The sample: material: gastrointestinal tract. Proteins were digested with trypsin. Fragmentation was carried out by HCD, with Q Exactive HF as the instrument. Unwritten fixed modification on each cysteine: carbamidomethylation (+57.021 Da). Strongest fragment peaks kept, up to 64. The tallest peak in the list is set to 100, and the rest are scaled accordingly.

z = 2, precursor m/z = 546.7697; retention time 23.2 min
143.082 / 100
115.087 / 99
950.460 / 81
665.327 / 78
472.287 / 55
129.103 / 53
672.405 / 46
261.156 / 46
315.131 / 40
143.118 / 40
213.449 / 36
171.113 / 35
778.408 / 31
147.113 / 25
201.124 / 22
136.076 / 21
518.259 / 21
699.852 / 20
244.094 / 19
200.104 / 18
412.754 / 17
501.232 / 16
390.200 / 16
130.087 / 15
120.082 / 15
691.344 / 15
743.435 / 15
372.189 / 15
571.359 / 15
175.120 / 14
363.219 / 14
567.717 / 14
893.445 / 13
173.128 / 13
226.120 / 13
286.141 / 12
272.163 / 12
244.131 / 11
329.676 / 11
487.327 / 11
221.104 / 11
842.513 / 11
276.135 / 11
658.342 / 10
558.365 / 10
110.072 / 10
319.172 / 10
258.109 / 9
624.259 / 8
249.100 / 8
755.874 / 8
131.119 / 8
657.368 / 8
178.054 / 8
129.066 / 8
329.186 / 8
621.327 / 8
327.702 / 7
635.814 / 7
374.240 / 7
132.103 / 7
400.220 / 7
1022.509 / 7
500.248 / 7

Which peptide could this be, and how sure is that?
* AAGDIFQENK: 99%

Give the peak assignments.
a2 115.087, immonium F 120.082, internal AG 129.066, y1-H2O 129.103, y1-NH3 130.087, b2 143.082, y1 147.113, b3 200.104, internal EN 244.094, y2-NH3 244.131, internal QE 258.109, y2 261.156, internal FQ 276.135, internal GDI 286.141, b4 315.131, y3-H2O 372.189, y3 390.200, y4-H2O 500.248, y4-NH3 501.232, y4 518.259, y5 665.327, y6 778.408, y7 893.445, y8 950.460

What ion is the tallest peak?
For m/z 143.082, the assignment is b2: the first 2 residues (AA), charge 1+.